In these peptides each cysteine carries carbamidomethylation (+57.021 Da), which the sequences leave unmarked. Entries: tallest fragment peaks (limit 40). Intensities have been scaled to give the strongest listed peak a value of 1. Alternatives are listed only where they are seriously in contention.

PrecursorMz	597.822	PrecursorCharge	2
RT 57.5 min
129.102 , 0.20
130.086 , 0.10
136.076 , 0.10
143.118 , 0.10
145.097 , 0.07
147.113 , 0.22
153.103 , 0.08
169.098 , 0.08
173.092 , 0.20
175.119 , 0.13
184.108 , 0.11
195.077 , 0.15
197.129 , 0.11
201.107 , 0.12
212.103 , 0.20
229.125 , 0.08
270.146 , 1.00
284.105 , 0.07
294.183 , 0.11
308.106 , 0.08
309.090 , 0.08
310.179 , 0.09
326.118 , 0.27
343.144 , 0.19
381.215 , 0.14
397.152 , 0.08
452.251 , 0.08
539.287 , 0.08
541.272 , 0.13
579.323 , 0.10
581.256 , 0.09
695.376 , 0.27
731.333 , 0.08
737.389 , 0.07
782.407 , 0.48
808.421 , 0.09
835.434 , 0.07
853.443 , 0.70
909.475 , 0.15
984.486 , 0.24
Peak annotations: y_1+ +K = 147.113, y_2+ +Y = 310.179, y_6+ = 737.389, y_7+ +A = 808.421, y_8+ +T = 909.475, b_2+ +AT = 173.092, y_1-H2O+ = 129.102, y_1-NH3+ = 130.086, a_2+ = 145.097, immonium Y = 136.076
Top candidate: ATLTAANEIYK (confident)
Explained intensity: 19% | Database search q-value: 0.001 | Taxon: Bombyx mori | Order not shown by the fragments: A1-T2, A6-I9
Apparently also in the isolation window: NPMASVGSASFK (2+), giving b_2+ = 212.103, y_2+ = 294.183, b_3+ = 343.144, y_3+ = 381.215, y_4+ = 452.251, y_5+ = 539.287, y_7+ = 695.376, y_8+ = 782.407, y_9+ = 853.443, y_10+ = 984.486

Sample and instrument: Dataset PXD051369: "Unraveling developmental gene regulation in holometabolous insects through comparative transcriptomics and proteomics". Sample: Bombyx mori. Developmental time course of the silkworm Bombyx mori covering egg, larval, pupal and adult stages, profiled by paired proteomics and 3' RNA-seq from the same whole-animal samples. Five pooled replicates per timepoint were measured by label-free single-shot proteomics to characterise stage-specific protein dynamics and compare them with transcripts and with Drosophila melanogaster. Sample conditions: material: whole animal; time: pupa, day 3 post-pupation; stage: pupa. The protein sample was treated with trypsin for digestion. Acquisition: HCD on Orbitrap Exploris 480.